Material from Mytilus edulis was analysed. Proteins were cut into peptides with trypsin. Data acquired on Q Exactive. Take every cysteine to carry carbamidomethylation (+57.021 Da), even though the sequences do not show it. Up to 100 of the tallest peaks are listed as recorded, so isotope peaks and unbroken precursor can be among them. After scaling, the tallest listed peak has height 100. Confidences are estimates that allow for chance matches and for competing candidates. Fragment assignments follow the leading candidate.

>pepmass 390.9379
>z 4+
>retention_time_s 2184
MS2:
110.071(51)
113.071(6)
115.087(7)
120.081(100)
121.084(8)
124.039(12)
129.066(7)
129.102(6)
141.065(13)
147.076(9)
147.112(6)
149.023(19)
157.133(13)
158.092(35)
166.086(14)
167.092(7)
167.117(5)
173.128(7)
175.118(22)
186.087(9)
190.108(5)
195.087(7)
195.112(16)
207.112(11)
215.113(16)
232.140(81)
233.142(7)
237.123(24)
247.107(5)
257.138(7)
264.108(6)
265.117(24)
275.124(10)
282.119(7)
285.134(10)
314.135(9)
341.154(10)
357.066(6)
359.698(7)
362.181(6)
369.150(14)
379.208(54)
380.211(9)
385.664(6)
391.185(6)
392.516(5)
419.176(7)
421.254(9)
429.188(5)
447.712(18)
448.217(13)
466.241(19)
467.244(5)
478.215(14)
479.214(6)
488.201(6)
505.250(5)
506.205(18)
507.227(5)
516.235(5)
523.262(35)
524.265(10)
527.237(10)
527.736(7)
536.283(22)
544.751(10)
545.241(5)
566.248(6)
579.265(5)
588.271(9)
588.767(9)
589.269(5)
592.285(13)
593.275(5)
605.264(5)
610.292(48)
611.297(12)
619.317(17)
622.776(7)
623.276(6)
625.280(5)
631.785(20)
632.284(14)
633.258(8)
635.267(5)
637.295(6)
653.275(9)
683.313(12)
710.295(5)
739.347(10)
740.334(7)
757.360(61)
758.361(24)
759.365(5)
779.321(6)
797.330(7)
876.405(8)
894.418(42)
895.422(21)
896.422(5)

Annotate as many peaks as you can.
175.118: y1 | 232.140: y2 | 379.208: y3 | 190.108: y3 2+ | 466.241: y4 | 523.262: y5 | 610.292: y6 | 757.360: y7 | 894.418: y8 | 447.712: y8 2+ | 544.751: y10 2+ | 588.271: y11 2+ | 631.785: y12 2+ | 186.087: b2 | 215.113: y2-NH3 | 362.181: y3-NH3 | 505.250: y5-H2O | 592.285: y6-H2O | 739.347: y7-H2O | 740.334: y7-NH3 | 876.405: y8-H2O | 579.265: y11-H2O 2+ | 622.776: y12-H2O 2+ | 158.092: a2 | 167.092: internal-GH-CO | 195.087: internal-GH | 257.138: internal-HF-CO | 264.108: internal-SGH-H2O | 275.124: internal-HH | 282.119: internal-SGH | 285.134: internal-HF | 369.150: internal-SSGH | 419.176: internal-SGHH | 429.188: internal-HFSG | 479.214: internal-GHHF | 110.071: immonium H | 120.081: immonium F | 121.084: immonium F 13C | 233.142: y2 13C | 380.211: y3 13C | 448.217: y8 2+ 13C | 467.244: y4 13C | 524.265: y5 13C | 611.297: y6 13C | 623.276: y12-H2O 2+ 13C | 632.284: y12 2+ 13C | 758.361: y7 13C | 759.365: y7 13C2 | 895.422: y8 13C | 896.422: y8 13C2

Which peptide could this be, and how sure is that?
- NALSSGHHFSGSFGR (99%)

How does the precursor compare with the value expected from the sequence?
Theoretical m/z 390.9380; mass error -0.3 ppm.

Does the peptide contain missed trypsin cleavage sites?
No, none.

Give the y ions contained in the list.
y1, y2, y3, y4, y5, y6, y7, y8, y10, y11 and y12.